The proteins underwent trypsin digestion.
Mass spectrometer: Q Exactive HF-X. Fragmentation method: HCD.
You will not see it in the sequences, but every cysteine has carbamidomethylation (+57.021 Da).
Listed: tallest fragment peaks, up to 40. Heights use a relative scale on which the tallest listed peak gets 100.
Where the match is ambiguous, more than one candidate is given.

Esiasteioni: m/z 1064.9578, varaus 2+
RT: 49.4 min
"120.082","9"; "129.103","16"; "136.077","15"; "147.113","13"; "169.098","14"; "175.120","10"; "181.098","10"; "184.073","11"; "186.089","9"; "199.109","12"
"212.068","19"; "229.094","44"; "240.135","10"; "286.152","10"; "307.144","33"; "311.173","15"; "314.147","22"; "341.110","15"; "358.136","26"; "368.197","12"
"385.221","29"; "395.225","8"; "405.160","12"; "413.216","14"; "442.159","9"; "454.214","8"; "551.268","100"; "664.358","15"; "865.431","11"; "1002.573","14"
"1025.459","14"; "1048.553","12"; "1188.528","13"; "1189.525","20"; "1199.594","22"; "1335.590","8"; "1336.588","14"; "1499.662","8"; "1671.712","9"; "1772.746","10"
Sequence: NNETGDYFYCSNLPFCK - good, 90%
Molecular formula: C93H129N23O31S2 | Matched intensity: 56% | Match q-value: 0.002 | Neutral mass: 2127.901 Da | Order not shown by the fragments: T4-Y7, S11-N12
Identified fragments: y4 551.27; b2 229.09; y2 307.14; b3 358.14; b2-NH3 212.07; y1-H2O 129.10; b3-NH3 341.11; immonium Y 136.08; y5 664.36; y8 1025.46; y9 1188.53; y1 147.11; int PFC 405.16; y7 865.43; b4-NH3 442.16; immonium F 120.08; y3 454.21; y10 1335.59